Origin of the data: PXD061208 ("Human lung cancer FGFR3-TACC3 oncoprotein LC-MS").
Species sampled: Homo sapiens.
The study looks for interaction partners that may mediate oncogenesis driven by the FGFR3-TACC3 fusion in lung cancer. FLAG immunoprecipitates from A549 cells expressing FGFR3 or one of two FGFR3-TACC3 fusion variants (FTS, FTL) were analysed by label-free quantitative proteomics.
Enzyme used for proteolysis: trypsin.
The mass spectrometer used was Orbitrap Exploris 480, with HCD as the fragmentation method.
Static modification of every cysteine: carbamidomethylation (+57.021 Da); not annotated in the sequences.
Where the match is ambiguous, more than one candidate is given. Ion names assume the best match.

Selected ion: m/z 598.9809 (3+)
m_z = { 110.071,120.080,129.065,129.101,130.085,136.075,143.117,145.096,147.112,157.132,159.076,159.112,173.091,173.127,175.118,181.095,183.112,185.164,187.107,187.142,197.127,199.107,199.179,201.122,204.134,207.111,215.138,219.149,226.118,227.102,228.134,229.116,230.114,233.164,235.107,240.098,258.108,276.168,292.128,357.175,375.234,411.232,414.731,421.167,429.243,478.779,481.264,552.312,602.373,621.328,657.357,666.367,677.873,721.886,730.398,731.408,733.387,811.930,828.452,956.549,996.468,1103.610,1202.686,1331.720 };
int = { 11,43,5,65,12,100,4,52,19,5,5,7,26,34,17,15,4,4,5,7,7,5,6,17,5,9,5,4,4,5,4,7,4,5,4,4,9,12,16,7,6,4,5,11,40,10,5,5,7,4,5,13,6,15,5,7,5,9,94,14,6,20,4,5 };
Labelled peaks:
- 175.118: y_1
- 375.234: y_3
- 731.408: y_6
- 828.452: y_7
- 414.731: y_7^2
- 956.549: y_8
- 478.779: y_8^2
- 1103.610: y_9
- 552.312: y_9^2
- 1202.686: y_10
- 1331.720: y_11
- 666.367: y_11^2
- 730.398: y_12^2
- 811.930: y_13^2
- 173.091: b_2
- 657.357: y_11-H2O^2
- 721.886: y_12-NH3^2
- 145.096: a_2
- 173.127: internal IS-CO
- 183.112: internal IS-H2O
- 199.107: internal PE-CO
- 201.122: internal IS
- 207.111: internal AY-CO
- 227.102: internal PE
- 228.134: internal NI
- 229.116: internal EV
- 230.114: internal QE-CO
- 235.107: internal AY
- 240.098: internal QE-H2O
- 258.108: internal QE
- 276.168: internal FK
- 292.128: internal YQ
- 357.175: internal QEV
- 421.167: internal YQE
- 120.080: imm(F)
- 136.075: imm(Y)
Sequence: TAYQEVFKPENISLR
Assignment confidence: almost certain
Mods: none; Molecular formula: C81H127N21O25; Theoretical neutral mass: 1793.9312 Da; Backbone bonds with an ion: 10 of 14; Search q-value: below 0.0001; Protein's organism: Homo sapiens; Observed mass: 1793.921 Da